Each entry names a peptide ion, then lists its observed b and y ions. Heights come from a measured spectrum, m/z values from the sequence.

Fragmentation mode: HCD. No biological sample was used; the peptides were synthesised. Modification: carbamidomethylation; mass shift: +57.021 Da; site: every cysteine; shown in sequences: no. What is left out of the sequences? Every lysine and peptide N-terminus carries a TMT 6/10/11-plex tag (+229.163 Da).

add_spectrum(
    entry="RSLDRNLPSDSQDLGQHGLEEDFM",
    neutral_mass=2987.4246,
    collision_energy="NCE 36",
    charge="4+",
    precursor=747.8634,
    productMz=np.array([150.058, 297.127, 351.211, 386.271, 394.570, 429.261, 461.923, 486.283, 490.934, 533.620, 542.825, 571.962, 628.664, 671.350, 692.381, 701.414, 717.036, 735.897, 736.044, 773.738, 799.926, 816.753, 857.440, 859.767, 898.109, 913.982, 942.492, 1006.522, 1075.051]),
    I=np.array([999, 300, 80, 80, 20, 60, 260, 80, 40, 100, 100, 340, 60, 120, 979, 240, 180, 120, 559, 160, 100, 200, 739, 80, 460, 80, 200, 500, 60]),
    ion=["y1", "y2", "b4 2+", "b1", "b8 3+", "b5 2+", "b10 3+", "b6 2+", "b11 3+", "b12 3+", "b7 2+", "b13 3+", "b15 3+", "b16 3+", "b10 2+", "b4", "b17 3+", "b11 2+", "b18 3+", "b19 3+", "b12 2+", "b20 3+", "b13 2+", "b21 3+", "b22 3+", "b14 2+", "b15 2+", "b16 2+", "b17 2+"]
)

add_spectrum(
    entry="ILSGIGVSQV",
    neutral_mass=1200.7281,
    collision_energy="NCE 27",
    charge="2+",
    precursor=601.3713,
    productMz=np.array([118.086, 246.145, 333.177, 343.254, 432.245, 456.338, 489.267, 543.370, 600.392, 713.476, 770.497, 869.566, 956.598, 1084.656]),
    I=np.array([10, 210, 370, 40, 20, 50, 40, 40, 130, 420, 909, 999, 370, 30]),
    ion=["y1", "y2", "y3", "b1", "y4", "b2", "y5", "b3", "b4", "b5", "b6", "b7", "b8", "b9"]
)

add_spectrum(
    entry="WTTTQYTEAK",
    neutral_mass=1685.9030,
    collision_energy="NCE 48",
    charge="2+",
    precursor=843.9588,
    productMz=np.array([376.276, 416.250, 447.313, 517.297, 576.355, 618.345, 677.403, 719.393, 840.466, 847.451, 1010.514, 1069.573]),
    I=np.array([529, 999, 509, 490, 170, 300, 160, 190, 70, 200, 40, 30]),
    ion=["y1", "b1", "y2", "b2", "y3", "b3", "y4", "b4", "y5", "b5", "b6", "y7"]
)

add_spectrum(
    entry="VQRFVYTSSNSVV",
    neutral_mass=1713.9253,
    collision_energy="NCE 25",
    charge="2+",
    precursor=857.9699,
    productMz=np.array([217.155, 329.239, 457.297, 511.803, 562.327, 605.843, 613.398, 649.359, 693.341, 706.380, 749.896, 799.430, 856.405, 859.535, 1022.598, 1123.646, 1210.678, 1297.710, 1386.701, 1411.753, 1498.785]),
    I=np.array([30, 40, 10, 20, 30, 20, 10, 30, 20, 160, 679, 999, 30, 70, 30, 20, 20, 10, 10, 10, 10]),
    ion=["y2", "b1", "b2", "b6 2+", "b7 2+", "b8 2+", "b3", "b9 2+", "y7", "b10 2+", "b11 2+", "b12 2+", "y8", "b5", "b6", "b7", "b8", "b9", "y12", "b10", "b11"]
)

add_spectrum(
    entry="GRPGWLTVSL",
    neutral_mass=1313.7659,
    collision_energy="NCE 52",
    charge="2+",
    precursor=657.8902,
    productMz=np.array([132.102, 219.134, 287.192, 392.227, 443.293, 448.769, 499.293, 540.346, 597.367, 783.446, 896.530, 997.578]),
    I=np.array([999, 878, 484, 575, 484, 242, 61, 61, 303, 242, 61, 30]),
    ion=["y1", "y2", "b1", "b5 2+", "b2", "b6 2+", "b7 2+", "b3", "b4", "b5", "b6", "b7"]
)

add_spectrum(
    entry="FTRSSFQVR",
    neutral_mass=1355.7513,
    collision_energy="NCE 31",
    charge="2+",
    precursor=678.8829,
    productMz=np.array([175.119, 542.293, 591.827, 634.387, 723.378, 1182.647]),
    I=np.array([999, 285, 285, 143, 285, 714]),
    ion=["y1", "b7 2+", "b8 2+", "b3", "y6", "b8"]
)

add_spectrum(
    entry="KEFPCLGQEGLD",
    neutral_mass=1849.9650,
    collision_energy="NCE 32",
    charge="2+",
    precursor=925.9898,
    productMz=np.array([134.045, 247.129, 304.150, 433.193, 587.428, 617.357, 618.273, 645.868, 709.897, 716.471, 731.357, 774.418, 802.929, 859.471, 863.539, 960.592, 988.440, 1120.623, 1135.509, 1233.707, 1290.728, 1418.787]),
    I=np.array([30, 130, 30, 90, 220, 529, 30, 569, 949, 380, 30, 859, 999, 240, 380, 20, 90, 100, 20, 100, 100, 40]),
    ion=["y1", "y2", "y3", "y4", "b1", "b6 2+", "y6", "b7 2+", "b8 2+", "b2", "y7", "b9 2+", "b10 2+", "b11 2+", "b3", "b4", "y9", "b5", "y10", "b6", "b7", "b8"]
)

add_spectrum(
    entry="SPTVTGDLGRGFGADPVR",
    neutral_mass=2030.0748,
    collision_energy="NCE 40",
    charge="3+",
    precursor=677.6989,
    productMz=np.array([175.119, 274.187, 317.202, 371.240, 515.303, 572.815, 607.341, 614.371, 709.385, 715.419, 737.896, 761.394, 772.440, 773.415, 809.421, 818.416, 830.928, 857.947, 887.467, 928.989, 1000.551, 1057.573]),
    I=np.array([420, 10, 200, 999, 90, 100, 30, 80, 10, 30, 20, 20, 20, 30, 20, 60, 280, 30, 180, 20, 10, 20]),
    ion=["y1", "y2", "b1", "y3", "b3", "y11 2+", "b10 2+", "b4", "b12 2+", "b5", "b13 2+", "y7", "b6", "b14 2+", "y16 2+", "y8", "b15 2+", "y17 2+", "b7", "b17 2+", "b8", "b9"]
)

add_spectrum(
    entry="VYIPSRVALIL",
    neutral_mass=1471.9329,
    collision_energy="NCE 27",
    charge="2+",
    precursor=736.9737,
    productMz=np.array([245.186, 329.239, 473.290, 492.302, 558.342, 605.386, 614.884, 671.426, 868.561, 981.646, 1144.709]),
    I=np.array([67, 533, 67, 133, 67, 400, 266, 999, 333, 67, 333]),
    ion=["y2", "b1", "b6 2+", "b2", "b8 2+", "b3", "b9 2+", "b10 2+", "y8", "y9", "y10"]
)

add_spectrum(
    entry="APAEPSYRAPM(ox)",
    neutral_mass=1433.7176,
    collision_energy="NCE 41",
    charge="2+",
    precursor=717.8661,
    productMz=np.array([166.053, 263.106, 301.207, 334.143, 398.260, 419.200, 469.297, 551.298, 586.817, 598.340, 635.343, 695.393, 782.425, 837.392, 945.488, 1037.472, 1134.525, 1172.626]),
    I=np.array([77, 230, 999, 33, 55, 33, 220, 351, 44, 944, 33, 22, 252, 165, 198, 22, 77, 44]),
    ion=["y1", "y2", "b1", "y3", "b2", "y7 2+", "b3", "b8 2+", "b9 2+", "b4", "b10 2+", "b5", "b6", "y7", "b7", "y9", "y10", "b9"]
)

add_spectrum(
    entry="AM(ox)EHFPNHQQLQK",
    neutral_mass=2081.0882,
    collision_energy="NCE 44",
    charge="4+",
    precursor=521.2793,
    productMz=np.array([252.671, 301.207, 357.676, 376.276, 403.861, 431.210, 446.547, 448.243, 504.334, 505.801, 536.758, 562.822, 577.285, 605.287, 611.349, 617.418, 669.317, 684.883, 714.344, 745.477, 861.413, 873.536, 1072.508]),
    I=np.array([10, 310, 559, 999, 60, 150, 50, 220, 719, 70, 150, 20, 310, 110, 50, 350, 20, 10, 170, 150, 90, 50, 20]),
    ion=["y2 2+", "b1", "b4 2+", "y1", "b8 3+", "b5 2+", "b9 3+", "b2", "y2", "y6 2+", "b7 2+", "y7 2+", "b3", "b8 2+", "y8 2+", "y3", "b9 2+", "y9 2+", "b4", "y4", "b5", "y5", "b7"]
)

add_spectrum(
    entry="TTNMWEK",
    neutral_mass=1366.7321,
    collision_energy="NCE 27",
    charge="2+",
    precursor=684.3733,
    productMz=np.array([331.218, 376.276, 432.266, 505.318, 546.308, 677.349, 691.398, 822.438, 863.428, 936.481, 992.471, 1037.529]),
    I=np.array([500, 999, 250, 340, 280, 509, 519, 220, 220, 180, 340, 300]),
    ion=["b1", "y1", "b2", "y2", "b3", "b4", "y3", "y4", "b5", "y5", "b6", "y6"]
)

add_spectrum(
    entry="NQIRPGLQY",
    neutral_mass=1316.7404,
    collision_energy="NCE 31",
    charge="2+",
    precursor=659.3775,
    productMz=np.array([182.081, 310.140, 344.213, 371.232, 448.269, 472.272, 504.811, 568.841, 577.298, 585.356, 733.399, 741.457, 846.483, 974.542, 1008.615, 1136.674]),
    I=np.array([71, 143, 275, 204, 61, 428, 163, 999, 601, 357, 214, 377, 255, 336, 61, 31]),
    ion=["y1", "y2", "b1", "b4 2+", "b6 2+", "b2", "b7 2+", "b8 2+", "y5", "b3", "y6", "b4", "y7", "y8", "b7", "b8"]
)